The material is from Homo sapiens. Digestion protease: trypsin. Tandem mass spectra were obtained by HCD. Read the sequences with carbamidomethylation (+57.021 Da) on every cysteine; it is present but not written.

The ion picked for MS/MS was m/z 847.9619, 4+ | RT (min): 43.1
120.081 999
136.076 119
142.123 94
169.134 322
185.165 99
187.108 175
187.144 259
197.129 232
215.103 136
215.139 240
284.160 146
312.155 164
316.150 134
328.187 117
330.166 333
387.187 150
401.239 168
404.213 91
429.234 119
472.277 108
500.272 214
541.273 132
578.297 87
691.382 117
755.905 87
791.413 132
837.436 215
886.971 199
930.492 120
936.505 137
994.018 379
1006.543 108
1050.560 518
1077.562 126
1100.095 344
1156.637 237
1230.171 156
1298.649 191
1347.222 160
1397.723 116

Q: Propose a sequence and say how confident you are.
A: LTDVAPVSFFLVLDVVYLVYESKHLHEGAK
Certainty: 99%

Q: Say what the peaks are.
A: {"y4": 404.213, "y5": 541.273, "y7": 791.413, "y9": 1006.543, "y11": 1298.649, "y12": 1397.723, "y13 2+": 755.905, "y14 2+": 837.436, "y15 2+": 886.971, "y16 2+": 936.505, "y17 2+": 994.018, "y18 2+": 1050.560, "y19 2+": 1100.095, "y20 2+": 1156.637, "y21 2+": 1230.171, "y23 2+": 1347.222, "b2": 215.139, "b3": 330.166, "b4": 429.234, "b5": 500.272, "b9": 930.492, "b10": 1077.562, "y4-NH3": 387.187, "b2-H2O": 197.129, "b3-H2O": 312.155, "a2": 187.144, "a4": 401.239, "a5": 472.277, "int VS": 187.108, "int DV": 215.103, "int PVS": 284.160, "int TDV": 316.150, "int VLD": 328.187, "int PVSFF": 578.297, "int PVSFFL": 691.382, "immonium F": 120.081, "immonium Y": 136.076}